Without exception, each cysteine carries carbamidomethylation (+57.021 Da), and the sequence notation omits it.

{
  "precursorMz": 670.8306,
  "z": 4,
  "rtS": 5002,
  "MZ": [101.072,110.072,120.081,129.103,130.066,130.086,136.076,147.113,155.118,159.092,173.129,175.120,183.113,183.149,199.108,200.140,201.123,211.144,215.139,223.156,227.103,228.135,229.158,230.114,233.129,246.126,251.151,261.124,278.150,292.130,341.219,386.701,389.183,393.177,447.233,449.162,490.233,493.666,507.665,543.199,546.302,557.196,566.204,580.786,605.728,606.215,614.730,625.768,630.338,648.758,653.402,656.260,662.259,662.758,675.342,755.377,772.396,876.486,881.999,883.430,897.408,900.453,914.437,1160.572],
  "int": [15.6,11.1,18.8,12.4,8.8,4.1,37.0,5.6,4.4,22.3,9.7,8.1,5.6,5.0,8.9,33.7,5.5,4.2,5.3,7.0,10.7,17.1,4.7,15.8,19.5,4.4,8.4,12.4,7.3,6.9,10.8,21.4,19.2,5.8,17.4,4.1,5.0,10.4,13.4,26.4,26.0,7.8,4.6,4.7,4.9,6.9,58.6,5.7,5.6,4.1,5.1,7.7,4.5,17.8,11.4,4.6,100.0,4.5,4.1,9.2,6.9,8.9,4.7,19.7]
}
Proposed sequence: NLLENSGWITQYTPYQPEVSQGR - 90%
Formula: C119H178N32O39
Monoisotopic mass: 2679.2929 Da
Organism: Homo sapiens
Observed mass: 2679.293 Da
Order not shown by the fragments: N1-L2, E4-W8, I9-T13, P14-Y15, S20-G22
Ion assignments: 175.120 = y1, 447.233 = y4, 546.302 = y5, 675.342 = y6, 772.396 = y7, 386.701 = y7++, 900.453 = y8, 1160.572 = y10, 580.786 = y10++, 228.135 = b2, 341.219 = b3, 914.437 = b8, 755.377 = y7-NH3, 883.430 = y8-NH3, 897.408 = b8-NH3, 200.140 = a2, 199.108 = int TP, 215.139 = int IT, 227.103 = int PE, 230.114 = int TQ, 233.129 = int PY-CO, 261.124 = int PY, 292.130 = int QY, 389.183 = int PYQ, 393.177 = int TQY, 490.233 = int QYTP, 101.072 = imm(Q), 136.076 = imm(Y), 159.092 = imm(W)

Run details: This sample is of Homo sapiens origin. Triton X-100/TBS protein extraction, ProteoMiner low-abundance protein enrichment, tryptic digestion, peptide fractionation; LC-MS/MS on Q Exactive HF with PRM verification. Sample conditions: material: liver tissue; method: LC-MS/MS, Q Exactive HF. Proteins were digested with trypsin. Precursors were fragmented using HCD.